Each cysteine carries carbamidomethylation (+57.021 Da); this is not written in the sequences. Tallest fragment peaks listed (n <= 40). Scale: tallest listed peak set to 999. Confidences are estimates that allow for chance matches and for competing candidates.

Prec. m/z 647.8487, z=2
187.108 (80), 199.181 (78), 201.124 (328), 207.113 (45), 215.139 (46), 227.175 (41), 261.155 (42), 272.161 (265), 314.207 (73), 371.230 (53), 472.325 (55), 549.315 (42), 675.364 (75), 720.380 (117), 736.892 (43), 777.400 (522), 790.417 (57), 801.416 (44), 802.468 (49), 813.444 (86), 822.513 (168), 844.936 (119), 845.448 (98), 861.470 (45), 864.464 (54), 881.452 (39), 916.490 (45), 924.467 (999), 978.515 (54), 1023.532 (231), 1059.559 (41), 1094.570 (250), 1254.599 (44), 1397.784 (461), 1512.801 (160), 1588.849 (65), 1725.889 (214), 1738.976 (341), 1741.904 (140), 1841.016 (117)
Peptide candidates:
- SIAVFGGNGFLGR, secure
Modifications: none
Elemental formula: C59H91N17O16
Calculated monoisotopic mass: 1293.6830 Da
Precursor mass error: -0.1 ppm
Matched intensity: 48%
Bond coverage: 6 of 12
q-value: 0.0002
Source protein: Ubiquinone biosynthesis protein (CAALFM_C700300WA, A0A1D8PQJ9)
Protein positions: 4-16
Protein's organism: Candida albicans
Precursor neutral mass: 1293.683 Da
Order taken from the database: S1-I2, G7-N8, G9-R13
Ions assigned:
187.108 80 ?
199.181 78 ?
201.124 328 b2
207.113 45 ?
215.139 46 ?
227.175 41 ?
261.155 42 ?
272.161 265 b3
314.207 73 ?
371.230 53 b4
472.325 55 ?
549.315 42 y5
675.364 75 ?
720.380 117 y7
736.892 43 ?
777.400 522 y8
790.417 57 ?
801.416 44 ?
802.468 49 ?
813.444 86 ?
822.513 168 ?
844.936 119 ?
845.448 98 ?
861.470 45 ?
864.464 54 ?
881.452 39 ?
916.490 45 ?
924.467 999 y9
978.515 54 ?
1023.532 231 y10
1059.559 41 ?
1094.570 250 y11
1254.599 44 ?
1397.784 461 ?
1512.801 160 ?
1588.849 65 ?
1725.889 214 ?
1738.976 341 ?
1741.904 140 ?
1841.016 117 ?

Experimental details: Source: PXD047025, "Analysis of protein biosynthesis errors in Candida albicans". The sample material stems from Candida albicans. The sample: strain: T0; genotype: wild type; material: cells; medium: YPD; time: exponential phase (OD 1.0-1.5). Proteolysis: trypsin. These spectra were measured on Q Exactive.